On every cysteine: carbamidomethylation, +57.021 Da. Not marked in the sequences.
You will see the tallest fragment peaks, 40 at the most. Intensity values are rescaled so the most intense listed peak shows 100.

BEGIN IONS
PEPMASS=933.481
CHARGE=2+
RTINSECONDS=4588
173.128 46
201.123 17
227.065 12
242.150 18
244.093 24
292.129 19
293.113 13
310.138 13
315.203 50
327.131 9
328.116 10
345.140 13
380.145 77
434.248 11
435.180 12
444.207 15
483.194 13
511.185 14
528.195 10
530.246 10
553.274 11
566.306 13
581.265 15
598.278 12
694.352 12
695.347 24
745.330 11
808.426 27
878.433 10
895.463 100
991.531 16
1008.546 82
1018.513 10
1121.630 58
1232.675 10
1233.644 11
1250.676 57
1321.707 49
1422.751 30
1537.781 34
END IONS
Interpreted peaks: 315.203 (y3 +PAK), 566.306 (y5 +NH), 695.347 (y6 +E), 808.426 (y7 +L), 895.463 (y8 +S), 1008.546 (y9 +L), 1121.630 (y10 +L), 1250.676 (y11 +E), 1321.707 (y12 +A), 1422.751 (y13 +T), 1537.781 (y14 +D), 201.123 (b2 +SL), 444.207 (b4 +QD), 745.330 (b7 +TAE), 434.248 (y4-H2O), 878.433 (y8-NH3), 991.531 (y9-NH3), 1232.675 (y11-H2O), 1233.644 (y11-NH3), 598.278 (b6-H2O), 173.128 (a2), 242.150 (internal LQ), 244.093 (internal QD), 327.131 (internal QDT-H2O), 345.140 (internal QDT)
Proposed peptide: SLQDTAELLSLENHPAK - 99%
Mods: none | Explained intensity: 75% | Backbone bonds with an ion: 12 of 16 | From protein: Microtubule-actin cross-linking factor 1, isoforms 1/2/3/4/5 (MACF1, Q9UPN3) | Protein positions: 738-754 | Species: Homo sapiens | Neutral mass: 1864.947 Da

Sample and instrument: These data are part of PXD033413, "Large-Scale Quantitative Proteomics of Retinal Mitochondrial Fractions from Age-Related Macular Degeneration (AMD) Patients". The sample was taken from Homo sapiens. Conditions of this sample: material: retinal pigment epithelium, organelle-enriched fraction; clinical group: no AMD (Minnesota Grading System stage 1). The enzyme used for digestion was trypsin. The mass spectrometer was Orbitrap Fusion Lumos.